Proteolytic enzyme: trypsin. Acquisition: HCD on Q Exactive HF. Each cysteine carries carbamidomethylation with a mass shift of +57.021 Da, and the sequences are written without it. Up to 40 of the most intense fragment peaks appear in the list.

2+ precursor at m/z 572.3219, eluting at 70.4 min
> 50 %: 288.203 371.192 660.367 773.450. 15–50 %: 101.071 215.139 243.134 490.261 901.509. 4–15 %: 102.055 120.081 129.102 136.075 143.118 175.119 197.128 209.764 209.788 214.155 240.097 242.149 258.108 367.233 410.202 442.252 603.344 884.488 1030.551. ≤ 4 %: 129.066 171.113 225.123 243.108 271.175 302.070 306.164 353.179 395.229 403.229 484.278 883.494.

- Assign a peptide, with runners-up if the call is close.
  IEQIGISDIR
Est. probability: 99%

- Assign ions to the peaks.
  175.119 (y1), 288.203 (y2), 403.229 (y3), 490.261 (y4), 603.344 (y5), 660.367 (y6), 773.450 (y7), 901.509 (y8), 1030.551 (y9), 243.134 (b2), 371.192 (b3), 484.278 (b4), 271.175 (y2-NH3), 883.494 (y8-H2O), 884.488 (y8-NH3), 442.252 (y8-H2O²⁺), 225.123 (b2-H2O), 353.179 (b3-H2O), 215.139 (a2), 143.118 (internal IG-CO), 171.113 (internal IG), 214.155 (internal QI-CO), 240.097 (internal EQ-H2O), 242.149 (internal QI), 258.108 (internal EQ), 101.071 (Imm-Q), 102.055 (Imm-E)